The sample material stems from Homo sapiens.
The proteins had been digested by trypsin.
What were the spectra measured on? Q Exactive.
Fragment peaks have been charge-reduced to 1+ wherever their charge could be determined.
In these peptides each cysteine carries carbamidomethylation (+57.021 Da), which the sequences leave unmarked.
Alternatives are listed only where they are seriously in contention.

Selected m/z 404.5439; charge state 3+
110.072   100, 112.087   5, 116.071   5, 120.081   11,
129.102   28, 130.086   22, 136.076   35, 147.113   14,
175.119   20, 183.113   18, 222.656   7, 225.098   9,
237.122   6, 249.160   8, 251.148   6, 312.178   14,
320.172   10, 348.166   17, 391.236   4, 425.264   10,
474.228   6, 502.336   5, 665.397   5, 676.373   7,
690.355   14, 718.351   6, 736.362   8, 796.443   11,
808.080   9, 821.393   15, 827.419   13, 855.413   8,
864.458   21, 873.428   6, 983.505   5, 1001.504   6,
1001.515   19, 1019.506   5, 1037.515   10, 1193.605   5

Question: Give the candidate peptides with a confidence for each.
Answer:
  [-17.0265]-QVHSTERPFK (prob. 0.99)

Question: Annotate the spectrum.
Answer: imm H at 110.072, imm R-NH3 at 112.087, imm F at 120.081, y1-H2O at 129.102, y1-NH3 at 130.086, y1 at 147.113, a2 at 183.113, HS internal at 225.098, a3 at 320.172, b3 at 348.166, y3 at 391.236, STER internal at 474.228, y5 at 676.373, b7 at 821.393, y7 at 864.458, y8-H2O at 983.505, y8 at 1001.515

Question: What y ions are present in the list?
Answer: y1, y3, y5, y7 and y8.

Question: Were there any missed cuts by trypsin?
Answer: The peptide contains none.

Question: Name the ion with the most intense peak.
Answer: The peak at m/z 110.072 comes from imm H, that is, the immonium ion of histidine.